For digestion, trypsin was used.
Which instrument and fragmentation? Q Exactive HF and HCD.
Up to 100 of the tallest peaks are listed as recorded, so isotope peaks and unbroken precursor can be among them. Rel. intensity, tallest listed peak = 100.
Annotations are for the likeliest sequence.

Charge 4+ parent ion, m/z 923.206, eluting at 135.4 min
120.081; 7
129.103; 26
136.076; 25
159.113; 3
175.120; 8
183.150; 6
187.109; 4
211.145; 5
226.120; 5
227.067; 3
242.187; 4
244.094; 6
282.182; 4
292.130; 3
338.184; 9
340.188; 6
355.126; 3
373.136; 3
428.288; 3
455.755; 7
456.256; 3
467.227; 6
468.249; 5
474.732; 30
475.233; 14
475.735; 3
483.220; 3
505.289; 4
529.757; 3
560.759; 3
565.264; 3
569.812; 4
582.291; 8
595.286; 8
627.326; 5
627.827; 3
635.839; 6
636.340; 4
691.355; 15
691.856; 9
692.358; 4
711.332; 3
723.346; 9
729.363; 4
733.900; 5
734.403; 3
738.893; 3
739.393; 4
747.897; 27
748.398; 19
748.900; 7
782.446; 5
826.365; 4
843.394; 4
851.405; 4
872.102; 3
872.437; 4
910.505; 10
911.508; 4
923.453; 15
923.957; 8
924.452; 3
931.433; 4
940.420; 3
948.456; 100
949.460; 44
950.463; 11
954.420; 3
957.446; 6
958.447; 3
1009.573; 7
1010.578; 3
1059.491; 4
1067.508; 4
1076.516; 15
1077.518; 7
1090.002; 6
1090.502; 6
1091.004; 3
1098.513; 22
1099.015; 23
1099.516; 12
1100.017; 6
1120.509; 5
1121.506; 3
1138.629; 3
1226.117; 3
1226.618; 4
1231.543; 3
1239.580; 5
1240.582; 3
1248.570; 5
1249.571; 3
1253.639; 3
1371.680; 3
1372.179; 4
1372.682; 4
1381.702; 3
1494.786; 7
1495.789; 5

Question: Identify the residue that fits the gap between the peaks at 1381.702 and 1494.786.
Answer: Spacing 113.084 -> leucine or isoleucine (L/I), residue mass 113.084.

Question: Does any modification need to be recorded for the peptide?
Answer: The answer is no.

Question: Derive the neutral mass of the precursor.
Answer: 3688.795 Da, i.e. (m/z − 1.00728) × 4.

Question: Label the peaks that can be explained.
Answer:
y1 175.120
y2 338.184
y3 467.227
y4 595.286
y5 723.346
y6 851.405
y7 948.456
y7(2+) 474.732
y8 1076.516
y9 1239.580
y17(2+) 1098.513
b2 187.109
b4 428.288
b7 782.446
b8 910.505
b8(2+) 455.755
b9 1009.573
b9(2+) 505.289
b10(2+) 569.812
b11 1253.639
b11(2+) 627.326
b12 1381.702
b12(2+) 691.355
b13 1494.786
b13(2+) 747.897
b21(2+) 1226.117
b23(2+) 1371.680
y7-17 931.433
y8-17 1059.491
y8-18(2+) 529.757
y17-17(2+) 1090.002
b3-18 282.182
b13-18(2+) 738.893
a2 159.113
int(LP-28) 183.150
int(LP) 211.145
int(QP) 226.120
int(LK) 242.187
int(DQ) 244.094
int(YQ) 292.130
int(PLE) 340.188
int(EDQ-18) 355.126
int(EDQ) 373.136
int(PLEQ) 468.249
int(PEQQ) 483.220
int(PEQQV) 582.291
int(PEQQVE) 711.332
int(PLEQNF) 729.363
immonium F 120.081
immonium Y 136.076
b8(2+) M+1 456.256
y7(2+) M+1 475.233
y7(2+) M+2 475.735
b11(2+) M+1 627.827
b12(2+) M+1 691.856
b12(2+) M+2 692.358
b13-18(2+) M+1 739.393
b13(2+) M+1 748.398
b13(2+) M+2 748.900
b8 M+1 911.508
y7 M+1 949.460
y7 M+2 950.463
b9 M+1 1010.578
y8 M+1 1077.518
y17-17(2+) M+1 1090.502
y17-17(2+) M+2 1091.004
y17(2+) M+1 1099.015
y17(2+) M+2 1099.516
y17(2+) M+3 1100.017
b21(2+) M+1 1226.618
y9 M+1 1240.582
b23(2+) M+1 1372.179
b23(2+) M+2 1372.682
b13 M+1 1495.789

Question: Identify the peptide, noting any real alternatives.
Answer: VSLKPEQQVEDQLPLEQNFNNYQPQQQEYR (0.99)